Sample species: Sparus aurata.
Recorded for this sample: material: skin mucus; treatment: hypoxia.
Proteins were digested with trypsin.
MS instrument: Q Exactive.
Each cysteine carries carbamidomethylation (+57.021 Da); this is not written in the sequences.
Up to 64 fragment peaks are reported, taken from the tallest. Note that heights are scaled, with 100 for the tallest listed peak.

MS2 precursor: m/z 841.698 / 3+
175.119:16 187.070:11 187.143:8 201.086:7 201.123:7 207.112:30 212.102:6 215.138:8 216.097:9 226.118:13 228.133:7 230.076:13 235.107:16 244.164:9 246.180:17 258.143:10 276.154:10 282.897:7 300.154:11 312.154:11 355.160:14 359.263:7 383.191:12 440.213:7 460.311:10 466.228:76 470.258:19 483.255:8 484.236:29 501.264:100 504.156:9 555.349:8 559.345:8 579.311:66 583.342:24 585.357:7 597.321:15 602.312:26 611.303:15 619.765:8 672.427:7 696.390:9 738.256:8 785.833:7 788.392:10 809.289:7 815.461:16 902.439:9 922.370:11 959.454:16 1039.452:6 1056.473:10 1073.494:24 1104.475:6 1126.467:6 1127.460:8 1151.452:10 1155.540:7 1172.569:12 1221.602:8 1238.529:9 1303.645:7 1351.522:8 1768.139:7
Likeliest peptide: AYSGDEDALNDAEVNGNWTPQEK
Probability correct: 0.99
Runners-up: none close
Mods: none | Elemental formula: C106H155N29O43 | Monoisotopic mass: 2522.0834 Da | Bonds covered: 13 of 22 | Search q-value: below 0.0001 | Protein: Programmed cell death protein 4 (pdcd4a, A0A671X7B3) | Species: Sparus aurata | Stretches of unproven order: A1-Y2, S3-D7, N10-D11, A12-E13, P20-Q21, E22-K23
Assignments: 207.11 (a2) | 235.11 (b2) | 258.14 (y2-H2O) | 276.15 (y2) | 300.15 (int(DAL)) | 355.16 (int(PQE)) | 483.26 (y4-H2O) | 484.24 (y4-NH3) | 501.26 (y4) | 602.31 (y5) | 738.26 (b7) | 788.39 (y6) | 809.29 (b8) | 902.44 (y7) | 922.37 (b9) | 959.45 (y8) | 1056.47 (y9-NH3) | 1073.49 (y9) | 1151.45 (b11) | 1155.54 (y10-NH3) | 1172.57 (y10) | 1351.52 (b13)